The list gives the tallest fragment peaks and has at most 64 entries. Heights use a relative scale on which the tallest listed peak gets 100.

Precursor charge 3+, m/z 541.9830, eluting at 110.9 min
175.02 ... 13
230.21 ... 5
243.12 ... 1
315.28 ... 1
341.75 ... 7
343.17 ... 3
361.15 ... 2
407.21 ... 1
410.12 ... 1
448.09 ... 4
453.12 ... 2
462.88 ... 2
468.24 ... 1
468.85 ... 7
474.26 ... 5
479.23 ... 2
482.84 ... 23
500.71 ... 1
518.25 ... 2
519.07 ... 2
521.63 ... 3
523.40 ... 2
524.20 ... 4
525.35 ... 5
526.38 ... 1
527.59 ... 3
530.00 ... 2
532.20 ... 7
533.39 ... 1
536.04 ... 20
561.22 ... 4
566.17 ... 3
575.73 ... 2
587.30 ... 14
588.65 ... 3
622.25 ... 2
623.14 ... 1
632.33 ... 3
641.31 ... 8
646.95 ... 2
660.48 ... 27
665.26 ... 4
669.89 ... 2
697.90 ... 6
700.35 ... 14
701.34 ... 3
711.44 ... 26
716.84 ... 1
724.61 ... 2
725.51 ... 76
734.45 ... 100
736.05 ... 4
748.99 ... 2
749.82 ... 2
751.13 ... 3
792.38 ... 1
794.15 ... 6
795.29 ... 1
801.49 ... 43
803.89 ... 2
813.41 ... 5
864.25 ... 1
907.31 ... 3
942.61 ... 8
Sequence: [+229.1629]-LMLLLEVISGER with a sodium ion in place of a proton (+21.982 Da); the site is not settled
Probability: 90%
Annotated peaks: 175.02 [y1]; 343.17 [b1]; 448.09 [y4]; 474.26 [b2]; 482.84 [b6 2+]; 532.20 [b7 2+]; 536.04 [precursor-H2O 3+]; 561.22 [y5]; 587.30 [b3]; 641.31 [y11 2+]; 660.48 [y6 or b10 2+]; 700.35 [b4]; 701.34 [b4 iso1]; 725.51 [b11 2+]; 813.41 [b5]

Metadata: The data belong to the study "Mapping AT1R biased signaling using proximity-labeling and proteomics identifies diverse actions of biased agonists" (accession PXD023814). Sample source (organism): Homo sapiens. Sample details: material: cells (streptavidin-enriched proximity-labeled proteins); genotype: doxycycline-inducible AT1R-APEX overexpression; extract: biotin-streptavidin enrichment; method: TMT multiplexed labeling, Orbitrap. The proteins underwent trypsin digestion. Fragmentation = CID. Fragment m/z values are accurate only to about 0.5.